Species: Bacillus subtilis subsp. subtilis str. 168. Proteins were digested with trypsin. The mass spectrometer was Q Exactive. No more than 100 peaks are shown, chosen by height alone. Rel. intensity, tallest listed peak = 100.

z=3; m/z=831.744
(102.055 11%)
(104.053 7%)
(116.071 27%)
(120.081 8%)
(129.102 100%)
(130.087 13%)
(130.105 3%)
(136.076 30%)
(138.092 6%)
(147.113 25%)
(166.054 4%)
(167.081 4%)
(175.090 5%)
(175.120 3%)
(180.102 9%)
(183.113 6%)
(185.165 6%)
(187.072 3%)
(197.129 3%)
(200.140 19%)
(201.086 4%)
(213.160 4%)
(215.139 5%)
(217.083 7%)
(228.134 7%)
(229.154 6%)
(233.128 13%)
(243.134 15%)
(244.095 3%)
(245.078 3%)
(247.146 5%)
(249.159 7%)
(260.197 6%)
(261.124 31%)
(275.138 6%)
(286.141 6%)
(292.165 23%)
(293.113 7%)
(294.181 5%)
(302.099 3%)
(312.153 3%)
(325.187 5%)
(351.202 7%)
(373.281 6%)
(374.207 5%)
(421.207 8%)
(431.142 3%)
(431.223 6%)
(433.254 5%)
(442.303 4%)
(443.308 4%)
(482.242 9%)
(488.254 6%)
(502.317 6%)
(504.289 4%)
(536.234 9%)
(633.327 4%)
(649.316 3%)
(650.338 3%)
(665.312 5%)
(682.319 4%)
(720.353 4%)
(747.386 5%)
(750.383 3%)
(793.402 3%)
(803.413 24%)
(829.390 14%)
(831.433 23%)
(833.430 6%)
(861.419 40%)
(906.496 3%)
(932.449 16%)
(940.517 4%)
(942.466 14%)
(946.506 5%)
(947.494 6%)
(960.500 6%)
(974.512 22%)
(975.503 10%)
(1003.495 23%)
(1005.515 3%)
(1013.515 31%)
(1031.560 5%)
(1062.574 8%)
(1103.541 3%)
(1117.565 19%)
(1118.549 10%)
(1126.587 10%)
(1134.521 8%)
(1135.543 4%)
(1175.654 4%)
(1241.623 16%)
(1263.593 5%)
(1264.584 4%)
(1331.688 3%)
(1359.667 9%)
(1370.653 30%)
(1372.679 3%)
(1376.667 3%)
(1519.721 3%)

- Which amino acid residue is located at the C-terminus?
  Lysine, symbol K.

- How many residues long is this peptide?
  A total of 21 residues.

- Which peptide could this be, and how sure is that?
  RYLAENNIE[+14.0157]IEMAEGDEELLK
Certainty: very likely
Not ruled out: none in contention

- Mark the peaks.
  147.113 = y1+, 260.197 = y2+, 373.281 = y3+, 502.317 = y4+, 803.413 = y7+, 932.449 = y8+, 1003.495 = y9+, 1134.521 = y10+, 1263.593 = y11+, 1376.667 = y12+, 1519.721 = y13+, 433.254 = b3+, 504.289 = b4+, 633.327 = b5+, 747.386 = b6+, 861.419 = b7+, 431.223 = b7++, 974.512 = b8+, 1117.565 = b9+, 1359.667 = b11+, 129.102 = y1-H2O+, 130.087 = y1-NH3+, 833.430 = a7+, 946.506 = a8+, 1331.688 = a11+, 302.099 = int EGD, 431.142 = int EGDE, 102.055 = E immonium, 104.053 = M immonium, 136.076 = Y immonium, 130.105 = y1-H2O+ isotope